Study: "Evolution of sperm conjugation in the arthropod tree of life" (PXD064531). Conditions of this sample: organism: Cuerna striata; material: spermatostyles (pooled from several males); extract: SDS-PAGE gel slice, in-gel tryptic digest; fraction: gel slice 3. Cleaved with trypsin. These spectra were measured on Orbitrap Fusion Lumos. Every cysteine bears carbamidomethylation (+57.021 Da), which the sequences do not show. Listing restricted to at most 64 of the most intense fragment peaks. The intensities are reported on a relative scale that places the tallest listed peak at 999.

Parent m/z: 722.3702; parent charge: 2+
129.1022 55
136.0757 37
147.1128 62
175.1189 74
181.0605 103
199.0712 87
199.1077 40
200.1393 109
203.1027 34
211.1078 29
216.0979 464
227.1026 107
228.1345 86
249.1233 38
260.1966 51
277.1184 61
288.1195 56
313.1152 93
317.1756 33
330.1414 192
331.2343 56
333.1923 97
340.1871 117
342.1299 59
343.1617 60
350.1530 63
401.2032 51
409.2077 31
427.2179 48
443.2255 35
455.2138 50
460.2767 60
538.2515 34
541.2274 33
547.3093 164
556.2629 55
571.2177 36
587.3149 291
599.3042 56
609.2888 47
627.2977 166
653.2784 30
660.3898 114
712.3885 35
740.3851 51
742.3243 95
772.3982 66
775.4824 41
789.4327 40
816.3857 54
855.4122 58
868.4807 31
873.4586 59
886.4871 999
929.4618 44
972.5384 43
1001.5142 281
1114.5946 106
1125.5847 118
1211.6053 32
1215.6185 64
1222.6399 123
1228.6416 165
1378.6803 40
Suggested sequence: SQNLDPELSEALK
ID confidence: 99%
Modified residues: none
Elemental formula: C61H102N16O24
Precursor error: +0.4 ppm
Matched intensity: 67%
Bonds covered: 11 of 12
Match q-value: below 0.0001
Observed mass: 1442.726 Da
Residues whose order the peaks leave open: S1-Q2
Matched peaks:
- 147.1128: y1+ +K
- 260.1966: y2+ +L
- 331.2343: y3+ +A
- 460.2767: y4+ +E
- 547.3093: y5+ +S
- 660.3898: y6+ +L
- 789.4327: y7+ +E
- 886.4871: y8+ +P
- 1001.5142: y9+ +D
- 1114.5946: y10+ +L
- 1228.6416: y11+ +N
- 216.0979: b2+ +SQ
- 330.1414: b3+ +N
- 443.2255: b4+ +L
- 129.1022: y1-H2O+
- 868.4807: y8-H2O+
- 1211.6053: y11-NH3+
- 199.0712: b2-NH3+
- 313.1152: b3-NH3+
- 541.2274: b5-NH3+
- 199.1077: internal PE-CO
- 200.1393: internal NL-CO
- 227.1026: internal PE
- 228.1345: internal NL
- 288.1195: internal SEA
- 340.1871: internal PEL
- 342.1299: internal DPE
- 343.1617: internal NLD
- 401.2032: internal LSEA
- 427.2179: internal PELS
- 455.2138: internal LDPE
- 556.2629: internal PELSE
- 627.2977: internal PELSEA
Probable second peptide in the scan: EEPTCETPPPVLNDPTVDR (3+, m/z 722.67): y1+ 175.1189, y5+ 587.3149, y7+ 816.3857, y10+ 1125.5847, y11+ 1222.6399